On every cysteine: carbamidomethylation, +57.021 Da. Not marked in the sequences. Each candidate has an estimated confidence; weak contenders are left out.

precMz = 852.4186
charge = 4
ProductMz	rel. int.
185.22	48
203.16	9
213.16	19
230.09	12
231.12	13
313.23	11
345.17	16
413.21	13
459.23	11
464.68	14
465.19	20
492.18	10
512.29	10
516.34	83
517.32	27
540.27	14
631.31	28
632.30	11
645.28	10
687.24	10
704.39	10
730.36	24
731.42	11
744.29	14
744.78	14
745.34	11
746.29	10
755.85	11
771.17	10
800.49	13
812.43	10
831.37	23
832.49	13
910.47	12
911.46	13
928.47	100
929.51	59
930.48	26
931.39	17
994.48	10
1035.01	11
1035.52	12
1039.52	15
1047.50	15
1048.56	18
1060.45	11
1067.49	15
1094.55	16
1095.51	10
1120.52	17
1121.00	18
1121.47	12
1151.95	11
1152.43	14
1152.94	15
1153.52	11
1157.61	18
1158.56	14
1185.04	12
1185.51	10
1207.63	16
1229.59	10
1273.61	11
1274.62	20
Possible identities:
- VIDDNFGLTEGLM(ox)TTVHAM(ox)TATQPTVDGPSKK | 90%
Calculated monoisotopic mass: 3405.6432 Da
Share of listed intensity explained: 55%
Backbone bonds with an ion: 10 of 31
Protein's organism: Trichodesmium erythraeum
Measured neutral mass: 3405.645 Da
Stretches of unproven order: V1-I2, D3-F6, G7-L12, M13-A21, T22-Q23, P29-K32
Interpreted peaks: a2 (185.22), b2 (213.16), y4²⁺ (230.09), y3-NH3 (345.17), y4 (459.23), y5 (516.34), y5 isotope (517.32), y6 (631.31), y6 isotope (632.30), b6-NH3 (687.24), b6 (704.39), y7 (730.36), y7 isotope (731.42), b7-NH3 (744.29), y8 (831.37), y8 isotope (832.49), y9-H2O (910.47), y9-NH3 (911.46), y9 (928.47), y9 isotope (929.51), b19²⁺ or y10-NH3 (1039.52), y20²⁺ (1067.49), y11 (1157.61), y11 isotope (1158.56), b12 (1274.62)

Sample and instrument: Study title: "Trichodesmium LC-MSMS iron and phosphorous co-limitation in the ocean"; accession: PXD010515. The sample comes from Trichodesmium erythraeum IMS101. Protease used: trypsin. Data were collected on Orbitrap Fusion. Expect fragment mass errors of up to 0.5 m/z.